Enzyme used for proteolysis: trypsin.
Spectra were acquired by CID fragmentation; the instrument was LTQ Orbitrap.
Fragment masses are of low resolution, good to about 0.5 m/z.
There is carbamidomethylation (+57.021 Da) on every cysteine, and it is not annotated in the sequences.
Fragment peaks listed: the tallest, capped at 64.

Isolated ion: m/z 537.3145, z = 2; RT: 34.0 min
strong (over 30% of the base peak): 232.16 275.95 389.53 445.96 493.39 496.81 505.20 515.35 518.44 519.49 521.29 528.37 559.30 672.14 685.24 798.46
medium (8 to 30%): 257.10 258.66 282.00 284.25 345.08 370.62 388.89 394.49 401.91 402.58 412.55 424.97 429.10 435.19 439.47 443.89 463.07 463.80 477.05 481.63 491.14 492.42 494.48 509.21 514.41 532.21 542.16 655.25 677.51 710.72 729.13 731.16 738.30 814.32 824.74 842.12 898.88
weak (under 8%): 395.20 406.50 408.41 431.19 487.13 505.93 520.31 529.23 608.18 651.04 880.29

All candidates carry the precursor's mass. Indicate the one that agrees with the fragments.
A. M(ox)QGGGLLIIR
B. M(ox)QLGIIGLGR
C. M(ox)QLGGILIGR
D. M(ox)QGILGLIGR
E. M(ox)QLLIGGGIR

Chosen: B (M(ox)QLGIIGLGR).

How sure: high
Assignments: 232.16 is y(2), 345.08 is y(3), 515.35 is y(5), 685.24 is y(7), 798.46 is y(8), 463.80 is y(9)^2, 275.95 is b(2), 388.89 is b(3), 445.96 is b(4), 559.30 is b(5), 672.14 is b(6), 729.13 is b(7), 429.10 is b(4)-NH3, 542.16 is b(5)-NH3, 655.25 is b(6)-NH3, 528.37 is precursor-H2O^2